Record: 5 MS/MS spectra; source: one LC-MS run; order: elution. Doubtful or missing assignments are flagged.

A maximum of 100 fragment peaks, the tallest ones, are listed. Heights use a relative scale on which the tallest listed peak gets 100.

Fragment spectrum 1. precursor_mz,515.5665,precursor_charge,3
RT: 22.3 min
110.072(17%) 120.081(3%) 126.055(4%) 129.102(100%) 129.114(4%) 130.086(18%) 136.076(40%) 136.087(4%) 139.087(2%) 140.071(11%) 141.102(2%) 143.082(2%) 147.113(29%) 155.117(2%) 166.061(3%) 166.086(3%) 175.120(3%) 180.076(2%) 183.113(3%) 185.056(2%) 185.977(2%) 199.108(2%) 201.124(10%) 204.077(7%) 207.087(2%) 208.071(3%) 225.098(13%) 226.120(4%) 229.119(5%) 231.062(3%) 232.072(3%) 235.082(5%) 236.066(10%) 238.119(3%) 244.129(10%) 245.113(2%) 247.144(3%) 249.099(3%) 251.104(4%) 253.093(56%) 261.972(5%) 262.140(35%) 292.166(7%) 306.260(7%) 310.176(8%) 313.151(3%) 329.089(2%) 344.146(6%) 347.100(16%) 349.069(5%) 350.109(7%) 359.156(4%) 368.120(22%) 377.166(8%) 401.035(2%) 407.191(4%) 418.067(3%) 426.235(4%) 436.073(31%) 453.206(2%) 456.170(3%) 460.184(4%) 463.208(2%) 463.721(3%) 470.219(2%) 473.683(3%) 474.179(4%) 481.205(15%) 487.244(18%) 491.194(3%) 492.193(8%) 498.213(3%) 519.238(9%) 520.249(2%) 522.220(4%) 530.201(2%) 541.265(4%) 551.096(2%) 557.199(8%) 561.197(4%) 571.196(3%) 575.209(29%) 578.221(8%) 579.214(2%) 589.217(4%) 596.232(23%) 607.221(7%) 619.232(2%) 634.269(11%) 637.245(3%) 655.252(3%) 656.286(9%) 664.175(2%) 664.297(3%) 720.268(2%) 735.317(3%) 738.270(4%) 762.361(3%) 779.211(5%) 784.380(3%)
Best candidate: unknown

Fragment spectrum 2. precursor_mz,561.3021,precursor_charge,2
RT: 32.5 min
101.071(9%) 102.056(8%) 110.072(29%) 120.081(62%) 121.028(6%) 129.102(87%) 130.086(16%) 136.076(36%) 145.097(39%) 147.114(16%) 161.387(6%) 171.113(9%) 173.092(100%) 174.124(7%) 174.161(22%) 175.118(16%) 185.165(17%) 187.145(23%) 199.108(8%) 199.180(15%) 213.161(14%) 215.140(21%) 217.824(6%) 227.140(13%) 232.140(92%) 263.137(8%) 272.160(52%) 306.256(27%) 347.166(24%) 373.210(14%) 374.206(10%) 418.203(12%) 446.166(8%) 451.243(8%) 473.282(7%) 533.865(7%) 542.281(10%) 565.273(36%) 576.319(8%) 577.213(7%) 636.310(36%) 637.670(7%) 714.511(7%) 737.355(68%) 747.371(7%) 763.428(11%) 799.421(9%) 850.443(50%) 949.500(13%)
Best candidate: TLGLTVNM(+15.99)TR (favoured)
Assignments:
ion	m/z
y1	175.12
y5	636.31
y6	737.36
y7	850.44
b2	215.14
b3	272.16
a2	187.15

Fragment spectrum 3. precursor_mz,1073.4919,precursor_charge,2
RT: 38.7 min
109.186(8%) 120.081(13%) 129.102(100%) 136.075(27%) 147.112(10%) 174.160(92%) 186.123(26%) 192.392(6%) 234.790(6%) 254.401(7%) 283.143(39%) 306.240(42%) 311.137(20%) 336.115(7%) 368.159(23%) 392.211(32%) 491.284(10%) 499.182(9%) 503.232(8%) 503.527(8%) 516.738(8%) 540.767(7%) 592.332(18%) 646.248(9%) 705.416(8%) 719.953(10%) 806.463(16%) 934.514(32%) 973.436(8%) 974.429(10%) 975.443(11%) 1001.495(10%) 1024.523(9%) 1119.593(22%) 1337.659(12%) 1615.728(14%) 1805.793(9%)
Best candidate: unidentified

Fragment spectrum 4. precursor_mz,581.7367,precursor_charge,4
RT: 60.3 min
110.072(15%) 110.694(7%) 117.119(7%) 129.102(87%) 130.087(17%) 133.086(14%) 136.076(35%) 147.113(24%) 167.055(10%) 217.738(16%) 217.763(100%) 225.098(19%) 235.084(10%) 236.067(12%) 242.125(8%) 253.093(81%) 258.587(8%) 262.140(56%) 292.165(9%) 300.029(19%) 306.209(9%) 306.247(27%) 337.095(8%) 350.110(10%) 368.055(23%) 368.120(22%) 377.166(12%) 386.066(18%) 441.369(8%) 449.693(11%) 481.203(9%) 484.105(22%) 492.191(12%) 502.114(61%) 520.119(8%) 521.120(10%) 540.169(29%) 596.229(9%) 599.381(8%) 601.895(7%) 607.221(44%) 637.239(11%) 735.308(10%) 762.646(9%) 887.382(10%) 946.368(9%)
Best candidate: no reliable match

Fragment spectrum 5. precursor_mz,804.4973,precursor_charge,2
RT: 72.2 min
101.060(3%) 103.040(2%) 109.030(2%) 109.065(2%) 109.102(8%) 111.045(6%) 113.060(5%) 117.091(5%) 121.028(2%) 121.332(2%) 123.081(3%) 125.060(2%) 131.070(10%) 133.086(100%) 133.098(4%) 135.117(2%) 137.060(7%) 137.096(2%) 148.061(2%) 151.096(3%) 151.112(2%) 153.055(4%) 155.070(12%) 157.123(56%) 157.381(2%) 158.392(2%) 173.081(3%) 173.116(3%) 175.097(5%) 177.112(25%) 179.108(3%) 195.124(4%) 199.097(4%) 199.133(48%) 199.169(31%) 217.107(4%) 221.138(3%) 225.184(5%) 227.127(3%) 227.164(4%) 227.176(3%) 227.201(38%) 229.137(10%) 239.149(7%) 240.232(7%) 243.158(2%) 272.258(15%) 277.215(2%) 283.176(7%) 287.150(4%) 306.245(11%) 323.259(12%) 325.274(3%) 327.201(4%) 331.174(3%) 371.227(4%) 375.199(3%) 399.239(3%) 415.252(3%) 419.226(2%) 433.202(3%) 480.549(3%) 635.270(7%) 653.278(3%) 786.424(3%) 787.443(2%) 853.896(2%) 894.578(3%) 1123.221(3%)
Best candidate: unknown

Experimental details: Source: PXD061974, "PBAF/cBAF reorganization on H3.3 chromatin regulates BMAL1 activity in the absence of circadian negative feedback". The origin of the sample is Mus musculus. Protein cleavage by trypsin. Measurements were performed with Q Exactive HF as the instrument.